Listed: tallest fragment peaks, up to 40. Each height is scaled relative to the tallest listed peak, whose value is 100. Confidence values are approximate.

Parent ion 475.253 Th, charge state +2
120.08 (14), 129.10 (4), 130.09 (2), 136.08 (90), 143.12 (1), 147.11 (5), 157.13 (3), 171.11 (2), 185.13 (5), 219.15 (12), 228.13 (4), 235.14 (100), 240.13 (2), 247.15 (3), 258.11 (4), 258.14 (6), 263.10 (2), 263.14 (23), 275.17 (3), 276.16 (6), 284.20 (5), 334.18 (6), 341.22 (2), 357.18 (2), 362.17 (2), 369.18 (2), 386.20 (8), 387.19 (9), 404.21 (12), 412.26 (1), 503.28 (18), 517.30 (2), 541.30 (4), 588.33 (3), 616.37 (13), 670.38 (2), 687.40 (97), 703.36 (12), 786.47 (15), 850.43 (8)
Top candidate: VFDAIEQK
Confidence in the match: very strong
Mods: none
Molecular formula: C43H68N10O14
Bond coverage: 7 of 7
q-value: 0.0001
Source protein: Inverted formin-2 (Inf2, Q0GNC1)
Species: Mus musculus
Observed mass: 948.491 Da
Order taken from the database: none
Peak labels: 120.08 [imm. F] | 129.10 [y1-H2O] | 130.09 [y1-NH3] | 147.11 [y1] | 219.15 [a2] | 247.15 [b2] | 258.14 [y2-NH3] | 275.17 [y2] | 334.18 [a3] | 362.17 [b3] | 386.20 [y3-H2O] | 387.19 [y3-NH3] | 404.21 [y3] | 517.30 [y4] | 588.33 [y5] | 703.36 [y6] | 850.43 [y7]
Probable second peptide in the scan: YVALVQEK, 2+, precursor 475.27. Ions: 263.14 [b2] | 276.16 [y2] | 503.28 [y4] | 616.37 [y5] | 687.40 [y6] | 786.47 [y7]

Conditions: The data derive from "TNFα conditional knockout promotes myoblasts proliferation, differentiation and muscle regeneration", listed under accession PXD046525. The material is from Mus musculus. Recorded for this sample: material: primary myoblasts; genotype: floxed control (Tnf flox); time: 2 days differentiation; extract: cytoplasmic protein fraction. Peptides were produced with trypsin as the protease. Recorded with HCD fragmentation (instrument: Orbitrap Exploris 480).